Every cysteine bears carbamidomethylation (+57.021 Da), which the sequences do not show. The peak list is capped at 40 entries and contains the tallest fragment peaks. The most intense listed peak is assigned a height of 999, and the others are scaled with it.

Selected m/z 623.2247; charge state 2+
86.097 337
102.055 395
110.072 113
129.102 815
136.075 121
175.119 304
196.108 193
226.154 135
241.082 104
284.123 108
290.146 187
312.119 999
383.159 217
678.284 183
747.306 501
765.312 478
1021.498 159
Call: (pyro)-QEAASS(ph)FGDDR - good
Elemental formula: C47H69N14O24P | Precursor error: +0.1 ppm | Bonds covered: 5 of 10 | Protein's organism: Caenorhabditis elegans
Ions assigned: 102.055 (immonium E); 175.119 (y1); 241.082 (b2); 284.123 (a3); 290.146 (y2); 312.119 (b3); 383.159 (b4); 678.284 (y6-98); 765.312 (y7-98)

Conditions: Species sampled: Caenorhabditis elegans. Sample details: material: whole animals, neuronal proteins labelled by TurboID; genotype: pan-neuronal pkc-1(A160E) gain of function; pan-neuronal TurboID; time: young adult; extract: streptavidin-enriched proteins, phosphopeptides. Proteolysis: trypsin. Fragment spectra were generated by HCD and measured on Q Exactive HF.